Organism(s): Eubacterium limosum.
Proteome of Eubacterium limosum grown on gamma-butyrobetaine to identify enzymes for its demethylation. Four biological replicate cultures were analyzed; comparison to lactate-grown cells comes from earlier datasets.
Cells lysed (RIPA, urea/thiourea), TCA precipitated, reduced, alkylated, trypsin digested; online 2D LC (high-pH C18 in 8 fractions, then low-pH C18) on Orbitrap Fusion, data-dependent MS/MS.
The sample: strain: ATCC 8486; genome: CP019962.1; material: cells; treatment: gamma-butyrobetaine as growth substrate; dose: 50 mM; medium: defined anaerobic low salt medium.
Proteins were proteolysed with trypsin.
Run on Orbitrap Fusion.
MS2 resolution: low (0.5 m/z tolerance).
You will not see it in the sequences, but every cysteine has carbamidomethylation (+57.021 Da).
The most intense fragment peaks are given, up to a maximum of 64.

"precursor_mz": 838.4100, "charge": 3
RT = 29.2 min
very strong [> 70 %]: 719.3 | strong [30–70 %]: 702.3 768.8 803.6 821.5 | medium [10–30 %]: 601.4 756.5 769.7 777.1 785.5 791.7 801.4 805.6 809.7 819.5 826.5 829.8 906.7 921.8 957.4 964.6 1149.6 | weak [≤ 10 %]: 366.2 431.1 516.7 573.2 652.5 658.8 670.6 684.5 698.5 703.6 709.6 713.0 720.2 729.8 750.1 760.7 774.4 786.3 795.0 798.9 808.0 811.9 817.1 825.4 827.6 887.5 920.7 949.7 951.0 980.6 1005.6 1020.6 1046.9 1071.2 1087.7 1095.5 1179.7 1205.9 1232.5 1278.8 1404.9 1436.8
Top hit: SKPGMVIFTNQNTMYVTPNQDK, almost certain, 99%
Modified residues: none; Calculated mass: 2512.2090 Da; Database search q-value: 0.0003; Protein match: Rqc2 homolog RqcH (rqcH, A0ABT5UPH6); Species: Eubacterium limosum
Assignments:
y5 601.4
y6-H2O 684.5
y6 702.3
y12++ 719.3
y13++ 777.1
y7 801.4
y21-H2O+++ 803.6
y21+++ 809.7
b16++ 906.7
y16++ or b17++ 957.4
y8 964.6
b18++ 1005.6
y9 1095.5
y20++ 1149.6
y10-NH3 1179.7